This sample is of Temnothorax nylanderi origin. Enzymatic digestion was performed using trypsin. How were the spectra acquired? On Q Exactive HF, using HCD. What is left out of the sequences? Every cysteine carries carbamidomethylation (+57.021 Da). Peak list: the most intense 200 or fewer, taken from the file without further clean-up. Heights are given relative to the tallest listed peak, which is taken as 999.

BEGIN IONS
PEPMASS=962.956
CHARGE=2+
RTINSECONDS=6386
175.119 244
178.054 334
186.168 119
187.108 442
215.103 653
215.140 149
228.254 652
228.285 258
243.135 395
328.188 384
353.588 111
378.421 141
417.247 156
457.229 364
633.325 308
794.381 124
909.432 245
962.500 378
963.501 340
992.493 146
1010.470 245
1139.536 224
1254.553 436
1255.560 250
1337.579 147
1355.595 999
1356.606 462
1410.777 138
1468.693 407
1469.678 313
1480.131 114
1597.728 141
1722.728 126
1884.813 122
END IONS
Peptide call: DVLELTDETFESELER
Est. probability: 99%
Modified residues: none; Monoisotopic mass: 1923.8949 Da; Intensity explained: 64%; Bond coverage: 10 of 15; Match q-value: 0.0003; Measured neutral mass: 1923.897 Da
Fragment matches: 175.12 [y1]; 187.11 [a2]; 215.10 [b2]; 215.14 [internal LT]; 243.14 [internal LE]; 328.19 [b3]; 417.25 [y3]; 457.23 [b4]; 633.33 [y5]; 909.43 [y7]; 1139.54 [y9]; 1254.55 [y10]; 1255.56 [y10 isotope]; 1337.58 [y11-H2O]; 1355.60 [y11]; 1356.61 [y11 isotope]; 1468.69 [y12]; 1597.73 [y13]